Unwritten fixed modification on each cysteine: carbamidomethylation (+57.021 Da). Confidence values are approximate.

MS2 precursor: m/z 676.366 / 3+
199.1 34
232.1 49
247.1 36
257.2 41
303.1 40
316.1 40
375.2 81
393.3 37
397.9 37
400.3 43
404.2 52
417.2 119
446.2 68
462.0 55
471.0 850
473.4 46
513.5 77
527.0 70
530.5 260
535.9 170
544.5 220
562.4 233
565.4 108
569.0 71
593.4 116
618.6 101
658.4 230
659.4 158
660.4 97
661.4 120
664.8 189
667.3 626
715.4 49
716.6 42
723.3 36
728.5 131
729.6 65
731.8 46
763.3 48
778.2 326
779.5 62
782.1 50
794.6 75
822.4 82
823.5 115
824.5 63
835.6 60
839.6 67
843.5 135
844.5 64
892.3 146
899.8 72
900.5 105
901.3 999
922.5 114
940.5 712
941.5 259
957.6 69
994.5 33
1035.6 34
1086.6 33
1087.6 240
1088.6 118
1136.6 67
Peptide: LINK(+4.03)PGPDTFPDYGDVLR(+6.02)
ID confidence: very high
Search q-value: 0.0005
From protein: Death domain-associated protein 6 (DAXX, Q9UER7)
Protein positions: 274-291
Protein's organism: Homo sapiens
Peak assignments:
mz,ion
375.2,y_3-18
393.3,y_3
471.0,b_9^2+
473.4,b_4
544.5,y_9^2+ or b_10^2+
565.4,y_5
728.5,y_6
731.8,b_13^2+
778.2,y_14^2+
822.4,b_8-17
839.6,b_8
843.5,y_7
844.5,y_7 M+1
901.3,y_16^2+
922.5,y_8-18
940.5,y_8
941.5,y_8 M+1
957.6,y_17^2+
1087.6,b_10 or y_9

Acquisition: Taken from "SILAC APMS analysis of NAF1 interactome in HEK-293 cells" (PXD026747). Organism(s): Homo sapiens. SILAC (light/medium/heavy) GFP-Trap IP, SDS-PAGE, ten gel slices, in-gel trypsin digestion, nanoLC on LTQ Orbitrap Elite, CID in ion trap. The sample: strain: Flp-In T-REx 293; material: cells; time: 3 h induction. For digestion, trypsin was used. The spectra were recorded on LTQ Orbitrap Elite. Low-resolution MS/MS; allow 0.5 m/z on fragment masses.